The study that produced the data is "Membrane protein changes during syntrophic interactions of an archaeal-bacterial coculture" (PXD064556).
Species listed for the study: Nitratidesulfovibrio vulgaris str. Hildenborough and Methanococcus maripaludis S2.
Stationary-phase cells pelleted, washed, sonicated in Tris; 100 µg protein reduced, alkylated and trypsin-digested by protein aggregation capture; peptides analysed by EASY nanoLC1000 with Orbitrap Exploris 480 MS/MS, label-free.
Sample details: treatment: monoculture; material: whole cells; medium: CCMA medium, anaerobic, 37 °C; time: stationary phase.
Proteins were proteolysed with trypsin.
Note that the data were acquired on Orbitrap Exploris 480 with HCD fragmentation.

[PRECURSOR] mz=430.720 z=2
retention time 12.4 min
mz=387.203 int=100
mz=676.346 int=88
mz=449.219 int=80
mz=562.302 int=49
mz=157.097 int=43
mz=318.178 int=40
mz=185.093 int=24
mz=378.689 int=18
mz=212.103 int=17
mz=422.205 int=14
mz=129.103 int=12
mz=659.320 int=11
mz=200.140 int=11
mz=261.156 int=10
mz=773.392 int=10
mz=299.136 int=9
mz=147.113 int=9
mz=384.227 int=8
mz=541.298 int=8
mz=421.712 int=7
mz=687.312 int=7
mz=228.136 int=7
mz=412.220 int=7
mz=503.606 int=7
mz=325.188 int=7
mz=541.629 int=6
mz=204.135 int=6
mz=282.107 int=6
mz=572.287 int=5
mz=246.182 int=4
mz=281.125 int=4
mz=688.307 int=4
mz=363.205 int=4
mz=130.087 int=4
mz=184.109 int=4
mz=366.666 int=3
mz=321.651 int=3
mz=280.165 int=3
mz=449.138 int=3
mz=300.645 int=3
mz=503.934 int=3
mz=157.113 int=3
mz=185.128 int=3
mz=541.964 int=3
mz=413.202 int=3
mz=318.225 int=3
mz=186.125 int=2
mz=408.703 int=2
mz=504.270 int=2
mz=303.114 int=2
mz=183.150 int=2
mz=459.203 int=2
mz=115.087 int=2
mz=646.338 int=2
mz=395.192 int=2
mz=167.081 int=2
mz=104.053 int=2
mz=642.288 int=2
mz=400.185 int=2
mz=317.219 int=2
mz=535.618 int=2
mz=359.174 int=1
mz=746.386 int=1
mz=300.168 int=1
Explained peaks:
* 147.11 = y1
* 204.14 = y2
* 261.16 = y3
* 318.18 = y4
* 449.22 = y5
* 562.30 = y6
* 676.35 = y7
* 773.39 = y8
* 387.20 = y8++
* 185.09 = b2
* 299.14 = b3
* 412.22 = b4
* 129.10 = y1-H2O
* 130.09 = y1-NH3
* 186.13 = y2-H2O
* 300.17 = y4-H2O
* 659.32 = y7-NH3
* 378.69 = y8-NH3++
* 167.08 = b2-H2O
* 281.13 = b3-H2O
* 282.11 = b3-NH3
* 395.19 = b4-NH3
* 157.10 = a2
* 384.23 = a4
* 421.71 = precursor-H2O++
* 422.21 = precursor-NH3++
* 184.11 = PN-CO internal
* 200.14 = NI-CO internal
* 212.10 = PN internal
* 228.14 = NI internal
* 303.11 = MGGG internal
* 325.19 = PNI internal
* 359.17 = NIM internal
* 104.05 = immonium M
Putative peptide: SPNIMGGGK
Chance of being right: 99%
Calculated monoisotopic mass: 859.4222 Da | Share of listed intensity explained: 86% | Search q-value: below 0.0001 | Organism: Methanococcus maripaludis | Measured neutral mass: 859.425 Da